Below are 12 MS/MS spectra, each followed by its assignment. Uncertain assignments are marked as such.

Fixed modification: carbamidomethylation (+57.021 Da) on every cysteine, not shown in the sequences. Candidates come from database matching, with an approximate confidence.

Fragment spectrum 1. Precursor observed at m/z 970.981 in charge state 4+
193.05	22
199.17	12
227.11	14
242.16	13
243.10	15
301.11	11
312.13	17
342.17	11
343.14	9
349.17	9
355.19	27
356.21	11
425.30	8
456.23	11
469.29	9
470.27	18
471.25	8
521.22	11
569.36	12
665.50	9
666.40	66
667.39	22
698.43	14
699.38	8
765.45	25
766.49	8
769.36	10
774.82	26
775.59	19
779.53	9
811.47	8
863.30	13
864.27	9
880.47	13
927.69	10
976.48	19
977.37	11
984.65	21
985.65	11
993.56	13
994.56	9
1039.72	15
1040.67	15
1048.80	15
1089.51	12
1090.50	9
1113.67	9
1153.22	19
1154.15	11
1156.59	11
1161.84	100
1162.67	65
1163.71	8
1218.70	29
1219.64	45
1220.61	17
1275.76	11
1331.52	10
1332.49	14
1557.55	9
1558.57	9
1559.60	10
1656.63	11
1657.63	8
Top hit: GYQGDPSSALLELLDPEQNANFLDHYLDVPVDLSK[+8.0142], 0.99
Fragment ions: 193.05 (a2), 242.16 (y2), 349.17 (b3), 355.19 (y3), 470.27 (y4), 521.22 (b5), 569.36 (y5), 666.40 (y6), 667.39 (y6+i), 765.45 (y7), 766.49 (y7+i), 774.82 (y20³⁺), 863.30 (b9), 864.27 (b9+i), 880.47 (y8), 927.69 (y16²⁺), 976.48 (b10), 977.37 (b10+i), 984.65 (y17²⁺), 993.56 (y9), 994.56 (y9+i), 1039.72 (y18-H2O²⁺), 1048.80 (y18²⁺), 1089.51 (b11), 1090.50 (b11+i), 1156.59 (y10), 1161.84 (y20²⁺), 1218.70 (b12), 1275.76 (y22²⁺ or y11-H2O), 1332.49 (y23²⁺)

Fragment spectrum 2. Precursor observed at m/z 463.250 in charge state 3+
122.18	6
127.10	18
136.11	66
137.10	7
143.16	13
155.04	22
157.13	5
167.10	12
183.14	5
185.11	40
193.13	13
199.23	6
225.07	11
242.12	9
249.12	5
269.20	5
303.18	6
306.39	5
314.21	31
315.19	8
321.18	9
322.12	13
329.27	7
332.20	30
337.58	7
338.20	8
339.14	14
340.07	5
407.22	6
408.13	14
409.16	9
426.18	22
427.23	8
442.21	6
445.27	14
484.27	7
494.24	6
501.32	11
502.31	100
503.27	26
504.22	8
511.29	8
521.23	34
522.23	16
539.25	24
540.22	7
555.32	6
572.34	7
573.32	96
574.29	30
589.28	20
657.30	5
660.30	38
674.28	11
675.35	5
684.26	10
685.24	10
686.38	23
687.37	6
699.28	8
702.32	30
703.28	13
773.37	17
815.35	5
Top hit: NSHSLYLAGIFR[+10.0083], 0.99
Fragment ions: 136.11 (imm(Y)), 167.10 (y1-H2O or y2²⁺), 185.11 (y1), 314.21 (y2-H2O), 321.18 (b3-H2O), 322.12 (b3-NH3), 332.20 (y2), 339.14 (b3), 408.13 (b4-H2O or b7²⁺), 426.18 (b4), 445.27 (y3), 484.27 (y4-H2O), 502.31 (y4), 503.27 (y4+i), 511.29 (a5), 521.23 (b5-H2O), 539.25 (b5), 540.22 (b5+i), 555.32 (y5-H2O), 573.32 (y5), 574.29 (y5+i), 684.26 (b6-H2O), 686.38 (y6), 687.37 (y6+i), 702.32 (b6), 703.28 (b6+i), 815.35 (b7)

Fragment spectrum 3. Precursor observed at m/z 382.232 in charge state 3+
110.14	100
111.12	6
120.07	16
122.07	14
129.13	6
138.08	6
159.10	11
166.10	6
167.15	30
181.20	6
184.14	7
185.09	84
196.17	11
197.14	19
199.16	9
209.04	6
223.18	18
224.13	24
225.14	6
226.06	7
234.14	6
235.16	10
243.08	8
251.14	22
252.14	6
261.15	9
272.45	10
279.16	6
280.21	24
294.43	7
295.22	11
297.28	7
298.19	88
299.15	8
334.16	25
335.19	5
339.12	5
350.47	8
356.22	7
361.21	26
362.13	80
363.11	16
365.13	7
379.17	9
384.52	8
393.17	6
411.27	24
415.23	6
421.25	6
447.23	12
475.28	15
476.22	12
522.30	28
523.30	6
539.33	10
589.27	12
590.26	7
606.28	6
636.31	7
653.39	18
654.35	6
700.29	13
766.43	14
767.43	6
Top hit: QLHLNQLIR[+10.0083], 0.99
Fragment ions: 110.14 (imm(H)), 185.09 (y1), 224.13 (b2-H2O), 280.21 (y2-H2O), 298.19 (y2), 361.21 (b3-H2O), 362.13 (b3-NH3), 363.11 (b3-NH3+i), 379.17 (b3), 411.27 (y3), 522.30 (y4-NH3), 523.30 (y4-NH3+i), 539.33 (y4), 606.28 (b5), 636.31 (y5-NH3), 653.39 (y5), 654.35 (y5+i), 766.43 (y6), 767.43 (y6+i)

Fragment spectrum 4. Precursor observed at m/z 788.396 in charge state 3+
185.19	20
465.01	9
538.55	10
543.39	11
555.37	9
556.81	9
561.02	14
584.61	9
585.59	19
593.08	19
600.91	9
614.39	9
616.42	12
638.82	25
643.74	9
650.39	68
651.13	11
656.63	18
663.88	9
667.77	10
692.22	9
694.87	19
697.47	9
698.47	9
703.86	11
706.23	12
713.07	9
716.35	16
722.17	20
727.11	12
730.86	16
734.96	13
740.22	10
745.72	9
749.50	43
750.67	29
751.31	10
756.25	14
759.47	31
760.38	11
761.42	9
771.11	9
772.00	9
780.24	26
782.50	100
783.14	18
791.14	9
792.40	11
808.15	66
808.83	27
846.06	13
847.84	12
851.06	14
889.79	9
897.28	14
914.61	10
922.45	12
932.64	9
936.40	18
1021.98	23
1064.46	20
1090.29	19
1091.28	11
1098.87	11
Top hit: R[+10.0083]LQQQQR[+10.0083]PEDAEDGAEGGGK[+8.0142]R[+10.0083], 0.99
Fragment ions: 185.19 (y1), 593.08 (b9²⁺), 650.39 (b10²⁺), 749.50 (y8), 782.50 (parent-H2O³⁺), 792.40 (b6), 808.15 (b13²⁺), 914.61 (y17²⁺), 936.40 (b16²⁺), 1021.98 (b19²⁺), 1064.46 (y11), 1090.29 (b20²⁺ or y20-H2O²⁺)

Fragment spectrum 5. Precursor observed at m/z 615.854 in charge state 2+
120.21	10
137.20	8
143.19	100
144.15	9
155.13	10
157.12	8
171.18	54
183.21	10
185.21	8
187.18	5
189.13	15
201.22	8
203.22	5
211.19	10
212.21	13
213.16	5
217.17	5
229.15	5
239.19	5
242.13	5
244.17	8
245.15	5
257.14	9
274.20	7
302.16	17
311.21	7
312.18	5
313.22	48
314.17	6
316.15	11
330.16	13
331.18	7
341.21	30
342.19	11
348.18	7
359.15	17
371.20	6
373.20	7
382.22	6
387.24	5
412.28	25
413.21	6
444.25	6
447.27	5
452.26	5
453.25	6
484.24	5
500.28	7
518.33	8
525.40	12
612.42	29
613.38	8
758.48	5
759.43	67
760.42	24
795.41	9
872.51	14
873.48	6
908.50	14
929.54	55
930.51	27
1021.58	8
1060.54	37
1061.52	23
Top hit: AVMGIFSLVTGK[+8.0142], 0.99
Fragment ions: 120.21 (imm(F)), 137.20 (y1-H2O), 143.19 (a2), 155.13 (y1), 171.18 (b2), 212.21 (y2), 274.20 (a3), 302.16 (b3), 313.22 (y3), 341.21 (b4-H2O), 359.15 (b4), 412.28 (y4), 413.21 (y4+i), 444.25 (a5), 525.40 (y5), 612.42 (y6), 613.38 (y6+i), 759.43 (y7), 760.42 (y7+i), 872.51 (y8), 873.48 (y8+i), 929.54 (y9), 930.51 (y9+i), 1060.54 (y10), 1061.52 (y10+i)

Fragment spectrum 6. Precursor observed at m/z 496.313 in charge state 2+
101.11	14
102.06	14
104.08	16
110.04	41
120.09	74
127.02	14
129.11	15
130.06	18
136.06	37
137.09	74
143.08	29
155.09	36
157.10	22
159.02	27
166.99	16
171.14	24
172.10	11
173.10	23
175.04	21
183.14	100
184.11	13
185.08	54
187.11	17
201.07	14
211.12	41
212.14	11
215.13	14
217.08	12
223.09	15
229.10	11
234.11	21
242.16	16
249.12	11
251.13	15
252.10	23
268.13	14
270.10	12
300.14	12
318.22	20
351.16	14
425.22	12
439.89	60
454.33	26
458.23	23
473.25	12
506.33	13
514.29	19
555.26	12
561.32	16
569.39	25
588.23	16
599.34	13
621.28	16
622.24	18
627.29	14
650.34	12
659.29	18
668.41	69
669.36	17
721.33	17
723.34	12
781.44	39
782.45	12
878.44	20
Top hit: LPIVDK[+8.0142]YK[+8.0142], 0.99
Fragment ions: 136.06 (imm(Y)), 137.09 (y1-H2O), 155.09 (y1), 183.14 (a2), 211.12 (b2), 300.14 (y2-H2O), 318.22 (y2), 439.89 (y7²⁺), 454.33 (y3), 569.39 (y4), 650.34 (y5-H2O), 668.41 (y5), 669.36 (y5+i), 781.44 (y6), 782.45 (y6+i), 878.44 (y7)

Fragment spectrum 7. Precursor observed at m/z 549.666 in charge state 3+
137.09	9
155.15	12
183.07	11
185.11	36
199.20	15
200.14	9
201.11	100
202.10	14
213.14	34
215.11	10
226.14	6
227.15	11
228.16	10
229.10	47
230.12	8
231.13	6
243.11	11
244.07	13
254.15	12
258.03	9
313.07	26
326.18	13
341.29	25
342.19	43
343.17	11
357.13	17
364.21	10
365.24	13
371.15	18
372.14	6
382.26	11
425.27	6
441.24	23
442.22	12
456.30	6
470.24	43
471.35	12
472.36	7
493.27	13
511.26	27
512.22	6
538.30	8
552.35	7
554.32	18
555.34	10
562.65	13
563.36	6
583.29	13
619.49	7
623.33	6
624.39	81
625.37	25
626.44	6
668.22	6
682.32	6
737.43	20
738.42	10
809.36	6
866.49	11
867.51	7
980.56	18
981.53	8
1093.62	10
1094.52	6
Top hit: DLLVLLNEILEQVK[+8.0142], 0.99
Fragment ions: 137.09 (y1-H2O), 155.15 (y1), 201.11 (a2), 229.10 (b2), 254.15 (y2), 342.19 (b3), 364.21 (y3-H2O), 365.24 (y3-NH3), 382.26 (y3), 441.24 (b4), 493.27 (y4-H2O), 511.26 (y4), 538.30 (y9-H2O²⁺), 554.32 (b5), 624.39 (y5), 625.37 (y5+i), 737.43 (y6), 738.42 (y6+i), 866.49 (y7), 867.51 (y7+i), 980.56 (y8), 981.53 (y8+i), 1093.62 (y9), 1094.52 (y9+i)

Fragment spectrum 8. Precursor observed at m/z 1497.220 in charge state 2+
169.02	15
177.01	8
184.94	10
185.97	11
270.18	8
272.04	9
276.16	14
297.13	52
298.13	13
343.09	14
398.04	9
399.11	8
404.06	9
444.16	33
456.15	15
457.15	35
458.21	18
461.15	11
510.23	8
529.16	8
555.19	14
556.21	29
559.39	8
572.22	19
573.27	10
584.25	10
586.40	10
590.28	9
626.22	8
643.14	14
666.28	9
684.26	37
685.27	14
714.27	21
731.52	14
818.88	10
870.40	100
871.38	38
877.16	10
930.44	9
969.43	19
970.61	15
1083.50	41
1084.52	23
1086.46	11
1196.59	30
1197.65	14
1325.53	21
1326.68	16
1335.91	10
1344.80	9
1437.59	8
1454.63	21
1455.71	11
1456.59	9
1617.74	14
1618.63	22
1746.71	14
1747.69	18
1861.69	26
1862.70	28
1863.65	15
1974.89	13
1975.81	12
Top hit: GFTPAQFQAALDEYEELNVWQVNASR[+10.0083], 0.99
Fragment ions: 177.01 (a2), 184.94 (y1), 272.04 (y2), 343.09 (y3), 456.15 (b5-H2O), 457.15 (y4), 556.21 (y5), 584.25 (b6-H2O), 666.28 (y6-H2O), 684.26 (y6), 685.27 (y6+i), 870.40 (y7), 871.38 (y7+i), 930.44 (b9-H2O), 969.43 (y8), 1083.50 (y9), 1084.52 (y9+i), 1196.59 (y10), 1197.65 (y10+i), 1325.53 (y11), 1326.68 (y11+i), 1344.80 (y23²⁺), 1437.59 (y12-NH3), 1454.63 (y12), 1455.71 (y12+i), 1617.74 (y13), 1746.71 (y14), 1747.69 (y14+i), 1861.69 (y15), 1862.70 (y15+i), 1974.89 (y16), 1975.81 (y16+i)

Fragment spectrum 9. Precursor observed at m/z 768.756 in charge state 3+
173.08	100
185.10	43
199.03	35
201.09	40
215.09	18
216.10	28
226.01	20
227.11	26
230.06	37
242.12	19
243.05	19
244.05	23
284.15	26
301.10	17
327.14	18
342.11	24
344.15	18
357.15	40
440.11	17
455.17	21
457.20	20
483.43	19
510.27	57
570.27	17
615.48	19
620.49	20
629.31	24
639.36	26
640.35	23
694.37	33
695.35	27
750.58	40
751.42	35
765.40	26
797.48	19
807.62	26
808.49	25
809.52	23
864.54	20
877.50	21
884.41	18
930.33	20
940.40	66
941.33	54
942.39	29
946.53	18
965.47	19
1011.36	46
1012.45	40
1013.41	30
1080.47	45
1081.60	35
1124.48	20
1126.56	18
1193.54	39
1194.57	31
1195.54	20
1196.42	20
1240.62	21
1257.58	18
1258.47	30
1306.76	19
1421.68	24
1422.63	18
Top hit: SLSQQLLLDIIDSLASHISDK[+8.0142], 0.99
Fragment ions: 173.08 (a2), 201.09 (b2), 357.15 (y3), 483.43 (y9²⁺), 629.31 (a6), 639.36 (b6-H2O), 694.37 (y6), 765.40 (y7), 965.47 (y9), 1080.47 (y10), 1081.60 (y10+i), 1193.54 (y11), 1194.57 (y11+i), 1306.76 (y12), 1421.68 (y13), 1422.63 (y13+i)

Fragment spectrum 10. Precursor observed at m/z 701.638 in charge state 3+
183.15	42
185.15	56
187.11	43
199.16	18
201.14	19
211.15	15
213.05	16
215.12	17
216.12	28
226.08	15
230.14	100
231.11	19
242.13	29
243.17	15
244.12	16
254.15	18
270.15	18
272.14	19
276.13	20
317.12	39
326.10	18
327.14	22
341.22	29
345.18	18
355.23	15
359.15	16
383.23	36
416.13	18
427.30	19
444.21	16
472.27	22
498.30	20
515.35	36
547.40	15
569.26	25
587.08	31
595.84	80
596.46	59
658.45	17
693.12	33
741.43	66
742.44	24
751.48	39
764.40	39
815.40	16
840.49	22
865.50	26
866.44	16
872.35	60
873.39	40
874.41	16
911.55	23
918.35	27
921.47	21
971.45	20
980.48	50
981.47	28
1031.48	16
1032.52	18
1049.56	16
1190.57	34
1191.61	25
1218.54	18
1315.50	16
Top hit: SQEATEAAPSCVGDMADTPR[+10.0083], 0.99
Fragment ions: 185.15 (y1), 199.16 (b2-NH3), 216.12 (b2), 317.12 (a3), 327.14 (b3-H2O), 345.18 (b3), 383.23 (y3), 416.13 (b4), 498.30 (y4), 569.26 (y5), 658.45 (y12²⁺), 815.40 (y7), 872.35 (y8), 873.39 (y8+i), 911.55 (b18²⁺), 971.45 (y9), 1218.54 (y11), 1315.50 (y12)

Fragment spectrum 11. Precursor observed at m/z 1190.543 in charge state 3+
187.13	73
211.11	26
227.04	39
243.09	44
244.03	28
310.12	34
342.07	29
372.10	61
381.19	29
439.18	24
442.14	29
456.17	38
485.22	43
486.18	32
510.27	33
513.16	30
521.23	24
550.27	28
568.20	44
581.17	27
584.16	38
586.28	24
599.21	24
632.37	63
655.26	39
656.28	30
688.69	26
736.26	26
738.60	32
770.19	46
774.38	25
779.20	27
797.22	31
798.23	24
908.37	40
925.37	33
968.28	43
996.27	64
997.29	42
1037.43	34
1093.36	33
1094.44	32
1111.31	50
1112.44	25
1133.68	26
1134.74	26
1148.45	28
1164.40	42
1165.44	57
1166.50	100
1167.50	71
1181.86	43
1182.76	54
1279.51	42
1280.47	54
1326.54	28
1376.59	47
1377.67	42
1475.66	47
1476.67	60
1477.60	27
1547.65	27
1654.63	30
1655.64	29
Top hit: no peptide assigned

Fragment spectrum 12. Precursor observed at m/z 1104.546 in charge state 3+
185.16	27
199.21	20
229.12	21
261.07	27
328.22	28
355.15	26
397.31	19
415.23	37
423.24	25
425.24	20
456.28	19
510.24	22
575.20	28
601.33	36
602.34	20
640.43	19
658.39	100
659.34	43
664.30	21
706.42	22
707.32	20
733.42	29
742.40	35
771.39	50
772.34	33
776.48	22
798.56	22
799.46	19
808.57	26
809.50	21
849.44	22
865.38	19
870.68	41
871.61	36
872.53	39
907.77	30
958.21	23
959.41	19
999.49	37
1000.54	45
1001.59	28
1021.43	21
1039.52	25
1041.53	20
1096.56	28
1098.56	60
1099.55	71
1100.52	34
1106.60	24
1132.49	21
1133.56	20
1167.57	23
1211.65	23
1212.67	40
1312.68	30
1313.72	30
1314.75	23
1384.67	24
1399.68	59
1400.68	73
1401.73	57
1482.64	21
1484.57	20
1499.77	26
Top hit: unidentified

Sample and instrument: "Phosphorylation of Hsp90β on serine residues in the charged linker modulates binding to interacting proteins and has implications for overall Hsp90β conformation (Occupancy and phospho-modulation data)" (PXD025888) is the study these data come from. Sample species: Homo sapiens. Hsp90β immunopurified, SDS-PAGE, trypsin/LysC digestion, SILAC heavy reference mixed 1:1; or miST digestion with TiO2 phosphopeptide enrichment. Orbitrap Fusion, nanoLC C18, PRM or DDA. The instrument in this experiment was Orbitrap Fusion. Fragments were measured at unit resolution, so match them within 0.5 m/z.